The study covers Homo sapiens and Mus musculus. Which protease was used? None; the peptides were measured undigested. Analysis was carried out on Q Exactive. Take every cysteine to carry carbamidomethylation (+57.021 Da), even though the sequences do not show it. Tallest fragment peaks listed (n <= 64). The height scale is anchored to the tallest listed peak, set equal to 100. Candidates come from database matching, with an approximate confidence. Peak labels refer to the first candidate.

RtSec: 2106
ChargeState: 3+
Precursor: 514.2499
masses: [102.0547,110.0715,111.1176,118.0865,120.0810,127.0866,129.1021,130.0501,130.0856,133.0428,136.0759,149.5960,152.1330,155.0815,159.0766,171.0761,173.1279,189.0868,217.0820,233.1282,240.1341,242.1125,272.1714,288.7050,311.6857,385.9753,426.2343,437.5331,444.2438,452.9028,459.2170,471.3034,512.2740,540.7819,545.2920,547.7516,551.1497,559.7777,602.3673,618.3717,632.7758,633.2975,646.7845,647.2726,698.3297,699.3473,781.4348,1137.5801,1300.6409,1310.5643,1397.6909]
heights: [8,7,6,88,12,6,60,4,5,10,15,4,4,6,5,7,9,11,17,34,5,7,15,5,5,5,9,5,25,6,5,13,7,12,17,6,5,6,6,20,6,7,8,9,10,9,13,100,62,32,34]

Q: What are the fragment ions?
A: 118.0865 (y1); 217.0820 (b2); 444.2438 (b4); 545.2920 (b5); 547.7516 (b9^2); 1310.5643 (b11); 426.2343 (b4-18); 646.7845 (b11-18^2); 647.2726 (b11-17^2); 189.0868 (a2); 102.0547 (immonium E); 133.0428 (immonium C(cam))

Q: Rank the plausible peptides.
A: {"SEKVTKCCTESLV": "99%"}

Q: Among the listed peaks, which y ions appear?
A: y1.

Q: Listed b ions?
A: b2, b4, b5, b9 and b11.